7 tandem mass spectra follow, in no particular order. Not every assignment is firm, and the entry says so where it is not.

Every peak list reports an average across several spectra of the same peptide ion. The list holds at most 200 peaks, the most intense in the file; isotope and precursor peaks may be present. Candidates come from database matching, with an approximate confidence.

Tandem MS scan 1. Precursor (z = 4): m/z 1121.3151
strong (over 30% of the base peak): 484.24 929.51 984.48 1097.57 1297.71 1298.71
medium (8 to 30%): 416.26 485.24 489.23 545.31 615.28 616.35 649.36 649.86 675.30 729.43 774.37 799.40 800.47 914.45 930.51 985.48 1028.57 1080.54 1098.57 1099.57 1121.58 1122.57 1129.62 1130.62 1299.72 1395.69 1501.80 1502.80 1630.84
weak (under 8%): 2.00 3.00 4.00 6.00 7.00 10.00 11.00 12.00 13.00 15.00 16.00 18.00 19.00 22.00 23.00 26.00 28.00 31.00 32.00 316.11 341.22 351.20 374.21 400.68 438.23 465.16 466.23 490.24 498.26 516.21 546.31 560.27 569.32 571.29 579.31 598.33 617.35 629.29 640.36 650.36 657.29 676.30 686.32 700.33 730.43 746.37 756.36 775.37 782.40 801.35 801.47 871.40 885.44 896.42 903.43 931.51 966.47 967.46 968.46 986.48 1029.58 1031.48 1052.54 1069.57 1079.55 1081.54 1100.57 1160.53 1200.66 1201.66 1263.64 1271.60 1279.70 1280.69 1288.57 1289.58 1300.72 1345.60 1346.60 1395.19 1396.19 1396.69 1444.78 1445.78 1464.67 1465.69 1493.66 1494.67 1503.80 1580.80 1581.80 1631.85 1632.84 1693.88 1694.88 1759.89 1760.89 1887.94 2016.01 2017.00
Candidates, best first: {"IAPASMEVNALPSIADIPLYDADVQQEEGFPATVEALAEQIR": "high, 99%"}
Formula: C198H313N49O67S
Order not fixed by the main ion series: I1-M6, N9-A10, P12-D16, P18-V24, A36-L37, Q40-R42
Annotation: 416.26 (y3), 545.31 (y4), 616.35 (y5), 800.47 (y7), 929.51 (y8), 1028.57 (y9), 1129.62 (y10), 1200.66 (y11), 1297.71 (y12), 649.36 (y12^2+), 1444.78 (y13), 1501.80 (y14), 1630.84 (y15), 1759.89 (y16), 1887.94 (y17), 2016.01 (y18), 1395.19 (y25^2+), 571.29 (b6), 700.33 (b7), 799.40 (b8), 984.48 (b10), 1097.57 (b11), 1580.80 (b16), 1693.88 (b17), 598.33 (y5-H2O), 1279.70 (y12-H2O), 640.36 (y12-H2O^2+), 896.42 (b9-NH3), 966.47 (b10-H2O), 967.46 (b10-NH3), 1079.55 (b11-H2O), 1080.54 (b11-NH3), 1263.64 (b13-H2O), 1069.57 (a11), 316.11 (internal EEG), 374.21 (internal PLY), 465.16 (internal YDAD), 484.24 (internal PSIAD), 485.24 (internal VQQE), 489.23 (internal PLYD), 498.26 (internal PATVE), 516.21 (internal PASME), 560.27 (internal PLYDA), 615.28 (internal PASMEV), 675.30 (internal PLYDAD), 490.24 (internal PLYD 13C), 546.31 (y4 13C), 617.35 (y5 13C), 649.86 (y12^2+ 13C), 650.36 (y12^2+ 13C2), 676.30 (internal PLYDAD 13C), 801.47 (y7 13C), 930.51 (y8 13C), 931.51 (y8 13C2), 968.46 (b10-NH3 13C), 985.48 (b10 13C), 986.48 (b10 13C2), 1029.58 (y9 13C), 1081.54 (b11-NH3 13C), 1098.57 (b11 13C), 1099.57 (b11 13C2), 1100.57 (b11 13C3), 1130.62 (y10 13C), 1201.66 (y11 13C), 1280.69 (y12-H2O 13C), 1298.71 (y12 13C), 1299.72 (y12 13C2), 1300.72 (y12 13C3), 1395.69 (y25^2+ 13C), 1396.19 (y25^2+ 13C2), 1396.69 (y25^2+ 13C3), 1445.78 (y13 13C), 1502.80 (y14 13C), 1503.80 (y14 13C2), 1581.80 (b16 13C), 1631.85 (y15 13C), 1632.84 (y15 13C2), 1694.88 (b17 13C), 1760.89 (y16 13C), 2017.00 (y18 13C)

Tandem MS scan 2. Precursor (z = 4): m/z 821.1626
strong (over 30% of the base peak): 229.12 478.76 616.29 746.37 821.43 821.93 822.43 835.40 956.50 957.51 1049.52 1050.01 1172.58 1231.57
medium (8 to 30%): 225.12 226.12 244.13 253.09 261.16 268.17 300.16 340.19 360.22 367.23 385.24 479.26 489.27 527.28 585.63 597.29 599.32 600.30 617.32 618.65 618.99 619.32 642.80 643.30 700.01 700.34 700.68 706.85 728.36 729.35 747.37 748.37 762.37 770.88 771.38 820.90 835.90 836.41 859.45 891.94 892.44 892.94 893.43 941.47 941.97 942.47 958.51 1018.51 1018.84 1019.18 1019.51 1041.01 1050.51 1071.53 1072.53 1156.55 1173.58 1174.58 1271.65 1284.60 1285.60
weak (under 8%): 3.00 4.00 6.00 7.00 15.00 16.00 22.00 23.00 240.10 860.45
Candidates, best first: {"IDPNGENDRYPLQKQEIVTDPLEQEVNK": "fairly high, 90%"}
Formula: C141H225N39O51
Order not fixed by the main ion series: I1-D2, P3-I17, N27-K28
Annotation: 261.16 (y2), 360.22 (y3), 489.27 (y4), 617.32 (y5), 746.37 (y6), 859.45 (y7), 956.50 (y8), 478.76 (y8^2+), 1071.53 (y9), 1172.58 (y10), 1271.65 (y11), 1018.51 (y26^3+), 229.12 (b2), 244.13 (y2-NH3), 599.32 (y5-H2O), 600.30 (y5-NH3), 728.36 (y6-H2O), 340.19 (internal PLE), 597.29 (internal PLEQE), 479.26 (y8^2+ 13C), 747.37 (y6 13C), 748.37 (y6 13C2), 860.45 (y7 13C), 957.51 (y8 13C), 958.51 (y8 13C2), 1018.84 (y26^3+ 13C), 1019.18 (y26^3+ 13C2), 1019.51 (y26^3+ 13C3), 1072.53 (y9 13C), 1173.58 (y10 13C), 1174.58 (y10 13C2)

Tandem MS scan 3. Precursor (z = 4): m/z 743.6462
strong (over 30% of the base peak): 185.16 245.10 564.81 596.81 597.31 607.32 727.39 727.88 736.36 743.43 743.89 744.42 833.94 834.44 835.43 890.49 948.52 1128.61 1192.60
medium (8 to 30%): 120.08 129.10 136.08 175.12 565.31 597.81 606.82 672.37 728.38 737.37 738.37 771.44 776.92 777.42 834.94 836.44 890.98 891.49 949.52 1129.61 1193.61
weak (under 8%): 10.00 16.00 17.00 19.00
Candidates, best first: {"IVVDKEHYEVIAGVNIPM(ox)LVETLM(ox)AR": "fairly high, 90%"}
Formula: C132H219N33O40S2
Order not fixed by the main ion series: I1-V10, I11-G13, P17-M18, T22-A25
Annotation: 175.12 (y1), 607.32 (y5), 736.36 (y6), 835.43 (y7), 948.52 (y8), 1192.60 (y10), 596.81 (y10^2+), 606.82 (b10^2+), 727.39 (b13^2+), 776.92 (b14^2+), 833.94 (b15^2+), 890.49 (b16^2+), 672.37 (y6-CH4SO), 771.44 (y7-CH4SO), 1128.61 (y10-CH4SO), 564.81 (y10-CH4SO^2+), 185.16 (a2), 245.10 (internal PM(ox)), 136.08 (imm. Y), 565.31 (y10-CH4SO^2+ 13C), 597.31 (y10^2+ 13C), 597.81 (y10^2+ 13C2), 727.88 (b13^2+ 13C), 728.38 (b13^2+ 13C2), 737.37 (y6 13C), 738.37 (y6 13C2), 777.42 (b14^2+ 13C), 834.44 (b15^2+ 13C), 834.94 (b15^2+ 13C2), 836.44 (y7 13C), 890.98 (b16^2+ 13C), 891.49 (b16^2+ 13C2), 949.52 (y8 13C), 1129.61 (y10-CH4SO 13C), 1193.61 (y10 13C)

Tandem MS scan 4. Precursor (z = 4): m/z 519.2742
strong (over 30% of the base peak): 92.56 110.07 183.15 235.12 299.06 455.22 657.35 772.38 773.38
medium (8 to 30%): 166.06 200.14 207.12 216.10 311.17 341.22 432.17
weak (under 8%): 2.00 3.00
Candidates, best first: {"ITNITDVTPIPHN(deam)GCRPPK": "low, 60%"}
Annotation: 341.22 (y3), 657.35 (y6), 772.38 (y7), 455.22 (y8^2+), 311.17 (b3-H2O), 207.12 (internal PH-CO), 216.10 (internal TN), 235.12 (internal PH), 432.17 (internal N(deam)GCR), 110.07 (imm. H), 773.38 (y7 13C)

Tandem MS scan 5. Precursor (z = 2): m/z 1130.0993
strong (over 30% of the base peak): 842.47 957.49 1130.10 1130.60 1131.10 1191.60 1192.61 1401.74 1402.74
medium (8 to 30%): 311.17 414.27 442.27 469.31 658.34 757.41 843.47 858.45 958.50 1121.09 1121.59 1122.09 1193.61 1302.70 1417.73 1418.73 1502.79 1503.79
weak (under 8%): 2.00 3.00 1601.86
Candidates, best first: {"ITNITDVTPIPHN(deam)GC(cam)RPPKK": "fairly high, 90%"}
Formula: C98H163N29O30S
Order not fixed by the main ion series: I1-I4, T5-D6, P9-I10, P11-H12, G14-R16, P17-K20
Annotation: 469.31 (y4), 842.47 (y7), 957.49 (y8), 1191.60 (y10), 1401.74 (y12), 1502.79 (y13), 1601.86 (y14), 442.27 (b4), 658.34 (b6), 757.41 (b7), 858.45 (b8), 1302.70 (b12), 1417.73 (b13), 311.17 (b3-H2O), 414.27 (a4), 1121.09 (precursor-H2O^2+), 1130.10 (precursor^2+), 843.47 (y7 13C), 958.50 (y8 13C), 1121.59 (precursor-H2O^2+ 13C), 1122.09 (precursor-H2O^2+ 13C2), 1130.60 (precursor^2+ 13C), 1131.10 (precursor^2+ 13C2), 1192.61 (y10 13C), 1193.61 (y10 13C2), 1402.74 (y12 13C), 1418.73 (b13 13C), 1503.79 (y13 13C)

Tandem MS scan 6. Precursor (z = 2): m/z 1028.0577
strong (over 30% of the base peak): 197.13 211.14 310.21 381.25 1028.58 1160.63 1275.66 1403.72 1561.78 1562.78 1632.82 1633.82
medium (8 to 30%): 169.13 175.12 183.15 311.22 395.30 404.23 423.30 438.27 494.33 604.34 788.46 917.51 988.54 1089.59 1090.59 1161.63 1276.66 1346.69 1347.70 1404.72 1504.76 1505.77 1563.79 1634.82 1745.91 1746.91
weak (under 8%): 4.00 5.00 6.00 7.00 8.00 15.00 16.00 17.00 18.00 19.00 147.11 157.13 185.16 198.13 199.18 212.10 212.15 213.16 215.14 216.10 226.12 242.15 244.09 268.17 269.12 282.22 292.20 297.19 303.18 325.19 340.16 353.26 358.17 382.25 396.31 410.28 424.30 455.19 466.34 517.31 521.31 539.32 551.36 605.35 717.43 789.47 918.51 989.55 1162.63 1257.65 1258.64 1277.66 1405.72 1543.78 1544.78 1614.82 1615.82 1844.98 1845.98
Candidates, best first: {"IPVIAGTGAN(deam)ATAEAISLTQR": "high, 99%"}
Formula: C88H151N25O31
Order not fixed by the main ion series: I1-P2
Annotation: 175.12 (y1), 303.18 (y2), 404.23 (y3), 517.31 (y4), 604.34 (y5), 717.43 (y6), 788.46 (y7), 917.51 (y8), 988.54 (y9), 1089.59 (y10), 1160.63 (y11), 1275.66 (y12), 1346.69 (y13), 1403.72 (y14), 1504.76 (y15), 1561.78 (y16), 1632.82 (y17), 1745.91 (y18), 1844.98 (y19), 211.14 (b2), 310.21 (b3), 423.30 (b4), 494.33 (b5), 551.36 (b6), 1257.65 (y12-H2O), 1258.64 (y12-NH3), 1543.78 (y16-H2O), 1614.82 (y17-H2O), 292.20 (b3-H2O), 183.15 (a2), 282.22 (a3), 395.30 (a4), 466.34 (a5), 169.13 (internal PV-CO), 185.16 (internal VI-CO), 197.13 (internal PV), 213.16 (internal VI), 215.14 (internal LT), 216.10 (internal GTG), 242.15 (internal IAG), 244.09 (internal GAN(deam)), 381.25 (internal PVIA), 438.27 (internal PVIAG), 539.32 (internal PVIAGT), 198.13 (internal PV 13C), 212.15 (b2 13C), 311.22 (b3 13C), 382.25 (internal PVIA 13C), 396.31 (a4 13C), 424.30 (b4 13C), 605.35 (y5 13C), 789.47 (y7 13C), 918.51 (y8 13C), 989.55 (y9 13C), 1090.59 (y10 13C), 1161.63 (y11 13C), 1162.63 (y11 13C2), 1276.66 (y12 13C), 1277.66 (y12 13C2), 1347.70 (y13 13C), 1404.72 (y14 13C), 1405.72 (y14 13C2), 1505.77 (y15 13C), 1544.78 (y16-H2O 13C), 1562.78 (y16 13C), 1563.79 (y16 13C2), 1615.82 (y17-H2O 13C), 1633.82 (y17 13C), 1634.82 (y17 13C2), 1746.91 (y18 13C), 1845.98 (y19 13C)

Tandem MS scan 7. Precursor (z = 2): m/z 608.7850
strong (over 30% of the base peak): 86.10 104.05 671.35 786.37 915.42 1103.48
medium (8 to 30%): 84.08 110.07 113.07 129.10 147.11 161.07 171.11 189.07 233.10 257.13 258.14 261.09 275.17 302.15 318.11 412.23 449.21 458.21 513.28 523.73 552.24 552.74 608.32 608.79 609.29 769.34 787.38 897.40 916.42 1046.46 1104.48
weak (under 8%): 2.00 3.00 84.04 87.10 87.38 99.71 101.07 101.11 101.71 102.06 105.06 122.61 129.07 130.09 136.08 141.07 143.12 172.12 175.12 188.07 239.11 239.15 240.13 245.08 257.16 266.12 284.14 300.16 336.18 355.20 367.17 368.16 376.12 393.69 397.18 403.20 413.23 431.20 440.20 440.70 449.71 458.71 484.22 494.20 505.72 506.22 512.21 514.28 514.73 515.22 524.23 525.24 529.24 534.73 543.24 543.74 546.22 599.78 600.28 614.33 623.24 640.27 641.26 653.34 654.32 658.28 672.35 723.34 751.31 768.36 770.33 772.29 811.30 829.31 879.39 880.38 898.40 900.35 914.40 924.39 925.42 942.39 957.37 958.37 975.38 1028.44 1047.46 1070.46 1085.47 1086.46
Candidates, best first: {"IGMEN(deam)GTTHQK": "high, 99%"}
Formula: C49H81N15O19S
Order not fixed by the main ion series: none
Annotation: 147.11 (y1), 275.17 (y2), 412.23 (y3), 513.28 (y4), 614.33 (y5), 671.35 (y6), 336.18 (y6^2+), 786.37 (y7), 393.69 (y7^2+), 915.42 (y8), 458.21 (y8^2+), 1046.46 (y9), 523.73 (y9^2+), 1103.48 (y10), 552.24 (y10^2+), 171.11 (b2), 302.15 (b3), 431.20 (b4), 546.22 (b5), 942.39 (b9), 1070.46 (b10), 129.10 (y1-H2O), 130.09 (y1-NH3), 257.16 (y2-H2O), 258.14 (y2-NH3), 653.34 (y6-H2O), 654.32 (y6-NH3), 768.36 (y7-H2O), 897.40 (y8-H2O), 449.21 (y8-H2O^2+), 1028.44 (y9-H2O), 514.73 (y9-H2O^2+), 1085.47 (y10-H2O), 543.24 (y10-H2O^2+), 924.39 (b9-H2O), 143.12 (a2), 403.20 (a4), 914.40 (a9), 599.78 (precursor-H2O^2+), 608.79 (precursor^2+), 161.07 (internal GM-CO), 189.07 (internal GM), 233.10 (internal ME-CO), 239.11 (internal TH), 245.08 (internal EN(deam)), 261.09 (internal ME), 266.12 (internal HQ), 318.11 (internal GME), 367.17 (internal THQ), 376.12 (internal MEN(deam)), 397.18 (internal GTTH), 84.04 (imm. E-H2O), 84.08 (imm. K-NH3), 86.10 (imm. L/I), 101.07 (imm. Q), 101.11 (imm. K), 102.06 (imm. E), 104.05 (imm. M), 110.07 (imm. H), 87.10 (imm. L/I 13C), 105.06 (imm. M 13C), 172.12 (b2 13C), 413.23 (y3 13C), 449.71 (y8-H2O^2+ 13C), 458.71 (y8^2+ 13C), 514.28 (y4 13C), 515.22 (y9-H2O^2+ 13C), 524.23 (y9^2+ 13C), 543.74 (y10-H2O^2+ 13C), 552.74 (y10^2+ 13C), 600.28 (precursor-H2O^2+ 13C), 609.29 (precursor^2+ 13C), 672.35 (y6 13C), 787.38 (y7 13C), 898.40 (y8-H2O 13C), 916.42 (y8 13C), 1047.46 (y9 13C), 1086.46 (y10-H2O 13C), 1104.48 (y10 13C)

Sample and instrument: The sample comes from Escherichia coli. The spectra were recorded with HCD fragmentation.